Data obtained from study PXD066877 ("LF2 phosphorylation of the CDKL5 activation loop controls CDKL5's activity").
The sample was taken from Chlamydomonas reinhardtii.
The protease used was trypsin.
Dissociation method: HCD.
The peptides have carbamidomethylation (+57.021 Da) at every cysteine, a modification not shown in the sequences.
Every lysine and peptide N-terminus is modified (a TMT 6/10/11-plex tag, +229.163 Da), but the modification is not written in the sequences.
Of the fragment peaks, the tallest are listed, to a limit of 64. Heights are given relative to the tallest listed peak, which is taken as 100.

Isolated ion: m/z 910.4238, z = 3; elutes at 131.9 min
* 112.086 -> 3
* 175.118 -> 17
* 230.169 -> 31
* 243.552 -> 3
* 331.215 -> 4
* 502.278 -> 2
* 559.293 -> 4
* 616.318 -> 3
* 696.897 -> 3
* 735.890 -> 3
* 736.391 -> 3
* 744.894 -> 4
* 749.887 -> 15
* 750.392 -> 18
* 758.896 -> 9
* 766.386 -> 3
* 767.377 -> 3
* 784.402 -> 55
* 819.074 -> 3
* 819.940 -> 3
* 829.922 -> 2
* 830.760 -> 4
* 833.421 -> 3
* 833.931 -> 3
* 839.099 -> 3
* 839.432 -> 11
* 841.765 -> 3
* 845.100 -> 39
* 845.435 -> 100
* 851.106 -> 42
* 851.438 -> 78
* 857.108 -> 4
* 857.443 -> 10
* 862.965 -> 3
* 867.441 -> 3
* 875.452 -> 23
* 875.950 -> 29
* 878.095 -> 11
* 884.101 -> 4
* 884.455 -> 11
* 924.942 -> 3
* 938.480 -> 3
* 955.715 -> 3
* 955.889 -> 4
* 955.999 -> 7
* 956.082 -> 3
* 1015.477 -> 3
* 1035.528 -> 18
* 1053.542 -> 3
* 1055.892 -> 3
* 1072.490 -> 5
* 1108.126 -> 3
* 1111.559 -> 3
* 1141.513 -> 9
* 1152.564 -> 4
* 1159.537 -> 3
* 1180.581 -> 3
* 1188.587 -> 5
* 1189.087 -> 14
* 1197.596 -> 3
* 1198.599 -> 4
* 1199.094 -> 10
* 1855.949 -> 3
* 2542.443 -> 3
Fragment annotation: 112.086: immonium R-NH3 | 175.118: y1 | 230.169: cleaved tag | 331.215: b1 | 502.278: b4 | 616.318: b6 | 696.897: y10-H3PO4²⁺ | 749.887: b16-H3PO4²⁺ | 750.392: b16-H3PO4²⁺+i | 767.377: y6-NH3 | 784.402: y6 | 833.931: b18-H3PO4²⁺ | 867.441: y7-H3PO4 | 938.480: y8-H3PO4 | 1015.477: b13 | 1035.528: y9-H3PO4 | 1072.490: b14 | 1141.513: b15-H3PO4
Putative peptide: TGGGGGGGGGGGGGS(ph)KPAT(ph)PQQQQR (high)
Monoisotopic mass: 2728.2485 Da | Error: +0.4 ppm | Intensity explained: 28% | Cleavages seen: 7 of 24 | Protein match: Uncharacterized protein (CHLRE_15g639100v5, A0A2K3CWR1) | Position in protein: 166-190 | Precursor neutral mass: 2728.250 Da